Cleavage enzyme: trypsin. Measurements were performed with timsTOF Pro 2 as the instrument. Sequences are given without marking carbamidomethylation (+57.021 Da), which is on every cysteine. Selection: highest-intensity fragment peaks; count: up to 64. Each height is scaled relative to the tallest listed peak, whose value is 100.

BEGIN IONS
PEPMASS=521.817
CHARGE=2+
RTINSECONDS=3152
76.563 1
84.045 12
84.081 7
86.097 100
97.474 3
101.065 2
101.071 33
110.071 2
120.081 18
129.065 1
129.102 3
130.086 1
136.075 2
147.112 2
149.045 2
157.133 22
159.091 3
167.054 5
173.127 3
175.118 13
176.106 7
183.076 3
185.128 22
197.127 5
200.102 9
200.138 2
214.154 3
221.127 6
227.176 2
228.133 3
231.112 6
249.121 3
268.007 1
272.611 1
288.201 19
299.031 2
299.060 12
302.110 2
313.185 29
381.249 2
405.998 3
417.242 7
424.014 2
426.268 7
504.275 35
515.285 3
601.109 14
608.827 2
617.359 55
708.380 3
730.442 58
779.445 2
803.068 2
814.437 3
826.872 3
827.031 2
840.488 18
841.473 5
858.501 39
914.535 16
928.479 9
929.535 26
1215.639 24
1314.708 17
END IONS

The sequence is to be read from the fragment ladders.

Precursor record: m/z 521.817 | charge 2+ | neutral mass 1041.619 Da.

We read the y series from the C-terminus, starting from water plus a proton (19.018):
y1 175.118: +156.100 = R
y2 288.201: +113.083 = L/I
y3 417.242: +129.041 = E
y4 504.275: +87.033 = S
y5 617.359: +113.084 = L/I
y6 730.442: +113.083 = L/I
y7 858.501: +128.059 = Q
y8 929.535: +71.034 = A
End of the y ladder to MH+: 113.09 = L/I

Reading from the N-terminal end, the b series starts at a proton (1.007):
b2 185.128: +184.121 = a gap, perhaps A + L/I
b3 313.185: +128.057 = Q
b4 426.268: +113.083 = L/I

The peptide assignment is IAQLLSEIR, for which the calculated mass is 1041.618 Da. The ladders do not distinguish L from I.

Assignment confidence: very high
Peak labels:
175.118,y1+
288.201,y2+
417.242,y3+
504.275,y4+
617.359,y5+
730.442,y6+
858.501,y7+
929.535,y8+
185.128,b2+
313.185,b3+
426.268,b4+
840.488,y7-H2O+
841.473,y7-NH3+
157.133,a2+
200.102,AQ internal
227.176,LL internal
84.045,imm E-H2O
86.097,imm L/I
101.071,imm Q